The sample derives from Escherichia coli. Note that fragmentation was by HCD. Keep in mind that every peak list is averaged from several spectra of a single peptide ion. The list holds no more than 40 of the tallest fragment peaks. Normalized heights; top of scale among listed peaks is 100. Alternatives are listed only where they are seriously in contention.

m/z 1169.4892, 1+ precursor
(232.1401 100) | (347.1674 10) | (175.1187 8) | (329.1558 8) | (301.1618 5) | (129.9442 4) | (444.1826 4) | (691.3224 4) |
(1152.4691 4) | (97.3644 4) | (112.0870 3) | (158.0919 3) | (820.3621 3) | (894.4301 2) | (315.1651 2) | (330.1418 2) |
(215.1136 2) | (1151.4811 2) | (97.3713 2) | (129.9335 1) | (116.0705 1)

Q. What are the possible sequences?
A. GYEEMVNN[+0.9840]GR (0.99)

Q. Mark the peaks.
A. immonium R-NH3 = 112.0870, y(1) = 175.1187, y(2) = 232.1401, y(3)-H2O = 329.1558, y(3) = 347.1674, y(6) = 691.3224, y(7) = 820.3621, prec-H2O = 1151.4811, prec-NH3 = 1152.4691

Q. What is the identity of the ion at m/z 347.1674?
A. At m/z 347.1674: y(3), corresponding to the last 3 residues (NGR), charge 1+.

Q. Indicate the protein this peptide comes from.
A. Protein GlcG (glcG, P0AEQ1), residues 74 to 83.